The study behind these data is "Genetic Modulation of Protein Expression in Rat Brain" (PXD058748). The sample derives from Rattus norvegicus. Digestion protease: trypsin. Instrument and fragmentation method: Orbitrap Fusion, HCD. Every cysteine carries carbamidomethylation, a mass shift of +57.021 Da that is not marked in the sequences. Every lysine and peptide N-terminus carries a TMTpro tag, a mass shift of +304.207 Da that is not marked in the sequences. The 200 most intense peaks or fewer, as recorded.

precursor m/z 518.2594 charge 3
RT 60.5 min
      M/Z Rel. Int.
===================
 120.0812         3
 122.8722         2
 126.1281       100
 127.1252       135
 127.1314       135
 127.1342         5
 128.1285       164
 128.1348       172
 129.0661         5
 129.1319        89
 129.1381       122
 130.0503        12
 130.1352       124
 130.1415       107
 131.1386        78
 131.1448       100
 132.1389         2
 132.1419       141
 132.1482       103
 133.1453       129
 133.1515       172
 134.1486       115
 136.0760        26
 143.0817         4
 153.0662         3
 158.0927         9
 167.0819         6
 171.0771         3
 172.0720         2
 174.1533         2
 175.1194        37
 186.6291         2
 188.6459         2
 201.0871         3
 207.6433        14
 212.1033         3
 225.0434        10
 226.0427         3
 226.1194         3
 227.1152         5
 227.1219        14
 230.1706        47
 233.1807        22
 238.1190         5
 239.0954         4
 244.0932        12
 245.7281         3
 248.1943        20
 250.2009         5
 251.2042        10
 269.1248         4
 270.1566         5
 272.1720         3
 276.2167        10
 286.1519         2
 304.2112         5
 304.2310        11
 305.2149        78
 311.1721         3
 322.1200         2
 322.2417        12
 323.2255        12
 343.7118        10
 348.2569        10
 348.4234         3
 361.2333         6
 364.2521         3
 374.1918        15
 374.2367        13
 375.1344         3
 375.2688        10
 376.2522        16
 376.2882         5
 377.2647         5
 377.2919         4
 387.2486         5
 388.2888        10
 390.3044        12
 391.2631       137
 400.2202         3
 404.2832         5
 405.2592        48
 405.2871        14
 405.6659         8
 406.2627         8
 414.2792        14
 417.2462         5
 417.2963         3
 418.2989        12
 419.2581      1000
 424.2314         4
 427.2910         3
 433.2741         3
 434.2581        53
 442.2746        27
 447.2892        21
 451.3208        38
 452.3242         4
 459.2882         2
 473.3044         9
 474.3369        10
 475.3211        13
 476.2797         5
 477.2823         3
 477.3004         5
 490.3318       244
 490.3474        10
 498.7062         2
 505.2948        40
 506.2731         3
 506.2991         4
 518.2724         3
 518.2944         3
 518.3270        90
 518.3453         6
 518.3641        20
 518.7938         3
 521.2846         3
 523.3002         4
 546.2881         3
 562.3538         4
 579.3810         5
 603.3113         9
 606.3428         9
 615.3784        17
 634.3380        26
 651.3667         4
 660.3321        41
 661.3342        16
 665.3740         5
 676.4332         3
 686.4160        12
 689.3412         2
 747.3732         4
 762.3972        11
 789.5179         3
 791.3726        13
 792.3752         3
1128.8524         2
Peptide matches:
1. EAEQMGGELER (high, 90%)
PTMs: only the fixed ones; Precursor error: +2.6 ppm; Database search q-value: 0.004; Protein match: Nuclear mitotic apparatus protein 1 (Numa1, F1LW91); Protein positions: 960-970; Protein's organism: Rattus norvegicus; Stretches of unproven order: L9-E10
Assignments: y1 at 175.1194 | y3 at 417.2462 | y4 at 546.2881 | y5 at 603.3113 | y6 at 660.3321 | y7 at 791.3726 | b1 at 434.2581 | b2 at 505.2948 | b3 at 634.3380 | b4 at 762.3972 | y1-NH3 at 158.0927 | y2-H2O at 286.1519 | y3-NH3 at 400.2202 | a2 at 477.3004 | a3 at 606.3428 | cleaved tag at 305.2149 | reporter at 126.1281 | reporter at 127.1252 | reporter at 127.1314 | reporter at 127.1342 | reporter at 128.1285 | reporter at 128.1348 | reporter at 129.1319 | reporter at 129.1381 | reporter at 130.1352 | reporter at 130.1415 | reporter at 131.1386 | reporter at 131.1448 | reporter at 132.1389 | reporter at 132.1419 | reporter at 132.1482 | reporter at 133.1453 | reporter at 133.1515 | reporter at 134.1486 | b2+i at 506.2991 | y6+i at 661.3342 | y7+i at 792.3752